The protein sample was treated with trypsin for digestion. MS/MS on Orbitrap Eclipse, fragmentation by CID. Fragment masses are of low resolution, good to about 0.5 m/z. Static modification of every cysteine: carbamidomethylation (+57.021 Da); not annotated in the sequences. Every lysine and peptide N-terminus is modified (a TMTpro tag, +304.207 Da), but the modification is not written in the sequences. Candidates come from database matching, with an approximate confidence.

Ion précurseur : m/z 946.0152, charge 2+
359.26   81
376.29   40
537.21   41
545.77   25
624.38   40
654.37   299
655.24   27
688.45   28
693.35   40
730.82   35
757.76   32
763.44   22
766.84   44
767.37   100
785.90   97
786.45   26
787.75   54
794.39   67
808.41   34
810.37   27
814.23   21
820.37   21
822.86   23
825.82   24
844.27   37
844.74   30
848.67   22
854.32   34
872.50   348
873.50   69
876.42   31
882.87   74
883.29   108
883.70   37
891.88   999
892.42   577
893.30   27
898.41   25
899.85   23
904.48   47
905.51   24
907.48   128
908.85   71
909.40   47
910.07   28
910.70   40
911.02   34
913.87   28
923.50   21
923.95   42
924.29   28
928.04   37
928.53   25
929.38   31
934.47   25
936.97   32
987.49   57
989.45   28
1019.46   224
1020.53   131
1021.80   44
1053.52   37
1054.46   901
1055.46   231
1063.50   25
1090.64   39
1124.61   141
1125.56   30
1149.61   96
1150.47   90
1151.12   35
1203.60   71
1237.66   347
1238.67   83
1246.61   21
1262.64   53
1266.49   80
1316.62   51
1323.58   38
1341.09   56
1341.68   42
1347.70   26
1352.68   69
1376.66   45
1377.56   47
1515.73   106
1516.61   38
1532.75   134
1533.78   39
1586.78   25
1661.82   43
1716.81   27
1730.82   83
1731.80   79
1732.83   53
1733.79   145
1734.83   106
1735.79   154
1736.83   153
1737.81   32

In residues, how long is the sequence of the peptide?
The peptide has 14 residues.

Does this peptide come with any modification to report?
Negative.

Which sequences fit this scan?
AYDIHDALLTDLAR
Conf.: very strong, 99%
Other contenders: -

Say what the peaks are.
359.26 (y3), 688.45 (y6), 872.50 (y8), 987.49 (y9), 1124.61 (y10), 1237.66 (y11), 1352.68 (y12), 1515.73 (y13), 376.29 (b1), 654.37 (b3), 767.37 (b4), 904.48 (b5), 1019.46 (b6), 1090.64 (b7), 1203.60 (b8), 1316.62 (b9), 1532.75 (b11), 1716.81 (b13), 876.42 (a5), 936.97 (p-H2O 2+), 655.24 (b3 isotope), 873.50 (y8 isotope), 905.51 (b5 isotope), 1020.53 (b6 isotope), 1125.56 (y10 isotope), 1238.67 (y11 isotope), 1516.61 (y13 isotope), 1533.78 (b11 isotope)

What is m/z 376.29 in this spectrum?
Ion b1 is the peak at m/z 376.29: the first residue (A), charge 1+.

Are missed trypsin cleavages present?
Missed cleavages: none.